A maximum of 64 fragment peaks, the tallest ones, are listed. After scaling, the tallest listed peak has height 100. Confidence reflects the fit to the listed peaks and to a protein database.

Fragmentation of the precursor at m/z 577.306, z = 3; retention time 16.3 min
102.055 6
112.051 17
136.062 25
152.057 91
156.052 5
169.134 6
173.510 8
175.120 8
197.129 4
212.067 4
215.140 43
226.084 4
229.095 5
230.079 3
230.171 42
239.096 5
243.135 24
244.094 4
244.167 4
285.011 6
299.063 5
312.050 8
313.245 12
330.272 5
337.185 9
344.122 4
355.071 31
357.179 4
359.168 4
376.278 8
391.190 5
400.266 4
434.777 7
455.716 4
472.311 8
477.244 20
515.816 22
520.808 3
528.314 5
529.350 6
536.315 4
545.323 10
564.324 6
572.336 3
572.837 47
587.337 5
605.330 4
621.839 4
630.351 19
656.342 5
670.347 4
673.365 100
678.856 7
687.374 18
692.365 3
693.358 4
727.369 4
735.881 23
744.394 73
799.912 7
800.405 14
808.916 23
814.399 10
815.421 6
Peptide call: LENNDNK(+229.16)PVTNSR, probability 99%
Formula: C68[13C]4H121N22[15N]O26 | Explained intensity: 64% | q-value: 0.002
Interpreted peaks: 102.055 = imm(E) | 169.134 = int. PV-CO | 175.120 = y1 | 197.129 = int. PV | 215.140 = a2 | 226.084 = int. EN-H2O | 229.095 = int. NN | 230.079 = int. ND | 230.171 = cleaved tag | 243.135 = b2 | 244.094 = int. EN | 337.185 = y6 2+ | 344.122 = int. NND | 357.179 = b3 | 359.168 = y3-NH3 | 472.311 = int. NK(+229.16) | 477.244 = y4 | 515.816 = y7 2+ | 564.324 = y8-NH3 2+ | 572.837 = y8 2+ | 587.337 = int. DNK(+229.16) | 621.839 = y9-NH3 2+ | 630.351 = y9 2+ | 656.342 = y6-NH3 | 673.365 = y6 | 678.856 = y10-NH3 2+ | 687.374 = y10 2+ | 735.881 = y11-NH3 2+ | 744.394 = y11 2+ | 799.912 = y12-H2O 2+ | 800.405 = y12-NH3 2+ | 808.916 = y12 2+

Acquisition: Species of origin: Homo sapiens. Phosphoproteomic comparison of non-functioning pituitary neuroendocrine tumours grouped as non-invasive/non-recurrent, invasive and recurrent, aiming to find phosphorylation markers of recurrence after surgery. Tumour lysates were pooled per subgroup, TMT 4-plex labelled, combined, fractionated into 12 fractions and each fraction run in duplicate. Digestion was done with trypsin. Fragment spectra were generated by HCD and measured on LTQ Orbitrap.